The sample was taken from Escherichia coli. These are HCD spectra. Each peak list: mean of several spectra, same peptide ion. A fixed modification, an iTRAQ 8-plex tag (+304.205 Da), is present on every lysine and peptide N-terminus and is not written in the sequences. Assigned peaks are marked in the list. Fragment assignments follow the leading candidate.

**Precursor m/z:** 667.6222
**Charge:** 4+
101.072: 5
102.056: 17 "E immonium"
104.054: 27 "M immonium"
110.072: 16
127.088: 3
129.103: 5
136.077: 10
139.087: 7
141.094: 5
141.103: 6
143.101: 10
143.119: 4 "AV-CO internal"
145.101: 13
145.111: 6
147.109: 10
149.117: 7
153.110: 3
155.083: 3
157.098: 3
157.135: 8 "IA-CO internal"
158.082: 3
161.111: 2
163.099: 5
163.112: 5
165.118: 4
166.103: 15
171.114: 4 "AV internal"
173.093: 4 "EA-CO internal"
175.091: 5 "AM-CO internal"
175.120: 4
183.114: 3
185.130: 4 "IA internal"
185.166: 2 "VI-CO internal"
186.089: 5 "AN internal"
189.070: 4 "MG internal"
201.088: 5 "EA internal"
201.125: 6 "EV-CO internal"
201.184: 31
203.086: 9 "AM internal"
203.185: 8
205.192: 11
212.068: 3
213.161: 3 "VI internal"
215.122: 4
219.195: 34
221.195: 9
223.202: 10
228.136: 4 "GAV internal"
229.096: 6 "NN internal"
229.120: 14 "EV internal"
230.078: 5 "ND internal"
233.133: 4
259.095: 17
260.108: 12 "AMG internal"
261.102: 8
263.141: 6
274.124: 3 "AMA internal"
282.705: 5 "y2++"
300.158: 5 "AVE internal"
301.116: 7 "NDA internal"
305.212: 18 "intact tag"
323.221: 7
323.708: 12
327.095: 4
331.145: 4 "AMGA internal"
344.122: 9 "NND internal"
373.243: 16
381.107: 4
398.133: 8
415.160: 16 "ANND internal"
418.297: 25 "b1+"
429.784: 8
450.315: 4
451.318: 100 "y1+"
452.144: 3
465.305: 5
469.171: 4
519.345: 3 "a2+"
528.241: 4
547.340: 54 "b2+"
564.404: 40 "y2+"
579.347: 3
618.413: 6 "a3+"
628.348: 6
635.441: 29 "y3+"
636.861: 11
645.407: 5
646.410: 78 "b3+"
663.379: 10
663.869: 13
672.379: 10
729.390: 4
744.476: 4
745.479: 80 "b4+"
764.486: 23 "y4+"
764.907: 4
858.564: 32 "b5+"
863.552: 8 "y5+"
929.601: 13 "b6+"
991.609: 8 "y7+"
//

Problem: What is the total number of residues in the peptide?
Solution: Peptide length = 20 residues.

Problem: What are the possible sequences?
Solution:
1. IEVVIANNDAMAMGAVEALK 99%

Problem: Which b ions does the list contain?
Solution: b1, b2, b3, b4, b5 and b6.

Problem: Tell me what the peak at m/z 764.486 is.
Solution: m/z: 764.486 | Ion: y4+ | Description: the last 4 residues (EALK), charge 1+

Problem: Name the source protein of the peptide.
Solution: D-galactose/methyl-galactoside binding periplasmic protein MglB (mglB, P0AEE5), residues 227 to 246.